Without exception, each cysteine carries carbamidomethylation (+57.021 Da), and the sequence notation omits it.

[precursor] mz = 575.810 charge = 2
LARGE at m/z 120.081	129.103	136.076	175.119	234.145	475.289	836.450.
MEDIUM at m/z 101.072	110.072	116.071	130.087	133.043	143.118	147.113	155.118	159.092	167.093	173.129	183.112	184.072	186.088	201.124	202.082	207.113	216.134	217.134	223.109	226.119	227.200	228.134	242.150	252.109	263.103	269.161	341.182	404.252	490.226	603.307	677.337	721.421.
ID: GGSLDFVAGLSK
Est. probability: 99%
Molecular formula: C51H83N13O17
Monoisotopic mass: 1149.6030 Da
Intensity explained: 48%
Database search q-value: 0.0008
Order not fixed by the main ion series: G1-S3, F6-V7, G9-L10
Fragment annotation:
F immonium 120.08
y1-18 129.10
y1-17 130.09
y1 147.11
b3-18 184.07
b3 202.08
y2-18 216.13
int VAG 228.13
y2 234.15
int AGL 242.15
y4 404.25
y5 475.29
y7 721.42
y8 836.45

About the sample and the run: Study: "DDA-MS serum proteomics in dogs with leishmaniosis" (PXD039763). Taxonomy: Canis lupus familiaris. Sample details: material: serum; extract: SCX elution 100 mM NH4HCO3. The protease here was trypsin. The instrument used was Q Exactive.